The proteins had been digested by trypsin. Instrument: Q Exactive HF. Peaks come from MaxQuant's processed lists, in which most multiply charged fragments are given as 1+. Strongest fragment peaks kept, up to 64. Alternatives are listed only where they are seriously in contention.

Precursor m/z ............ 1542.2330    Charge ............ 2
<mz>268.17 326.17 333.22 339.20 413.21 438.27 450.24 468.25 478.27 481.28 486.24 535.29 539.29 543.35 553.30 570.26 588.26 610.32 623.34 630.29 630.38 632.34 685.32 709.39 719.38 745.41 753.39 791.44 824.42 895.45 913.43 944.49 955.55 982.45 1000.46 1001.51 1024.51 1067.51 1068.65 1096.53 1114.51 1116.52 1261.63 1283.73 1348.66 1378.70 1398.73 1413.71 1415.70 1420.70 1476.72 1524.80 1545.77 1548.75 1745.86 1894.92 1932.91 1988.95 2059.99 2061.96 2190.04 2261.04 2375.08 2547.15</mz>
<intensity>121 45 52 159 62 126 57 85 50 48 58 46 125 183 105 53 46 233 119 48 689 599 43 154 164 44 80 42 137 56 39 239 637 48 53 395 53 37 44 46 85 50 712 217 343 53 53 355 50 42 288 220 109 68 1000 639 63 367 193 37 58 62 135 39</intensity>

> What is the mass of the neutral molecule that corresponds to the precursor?
Subtract 1.00728 from the m/z and multiply the result by 2: 3082.451 Da.

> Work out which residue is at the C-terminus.
Lysine (K)

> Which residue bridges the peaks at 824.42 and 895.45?
Delta = 71.03; match: alanine (A) (residue mass 71.04).

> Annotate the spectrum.
y4 at 478.27, y5 +G at 535.29, y6 +P at 632.34, y7 +S at 719.38, y9 +PQ at 944.49, y10 +G at 1001.51, y12 +PY at 1261.63, y13 +S at 1348.66, y15 +GA at 1476.72, y18 +PTA at 1745.86, y21 +GGE at 1988.95, y22 +A at 2059.99, y25 +DAE at 2375.08, b5 at 468.25, b6 +A at 539.29, b7 +A at 610.32, b8 +V at 709.39, b9 +D at 824.42, b10 +A at 895.45, b5-H2O at 450.24, int. PVA at 268.17, int. EPV at 326.17, int. PVAA at 339.20, int. PVAAV at 438.27, int. PGPYA at 486.24, int. PVAAVD at 553.30, int. PYGPQS at 630.29

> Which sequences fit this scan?
* AAEPVAAVDAEAGGEPTAGASPYGPQSPGPYAK: confident, 99%

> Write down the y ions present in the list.
y4, y5, y6, y7, y9, y10, y12, y13, y15, y18, y21, y22 and y25.

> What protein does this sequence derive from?
histidine kinase (SRIMR7_12860, A0ABY3YZW9), residues 794 to 826.

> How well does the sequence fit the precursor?
From the calculated m/z, 1542.2333, an error of -0.2 ppm follows.

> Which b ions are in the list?
b5, b6, b7, b8, b9 and b10.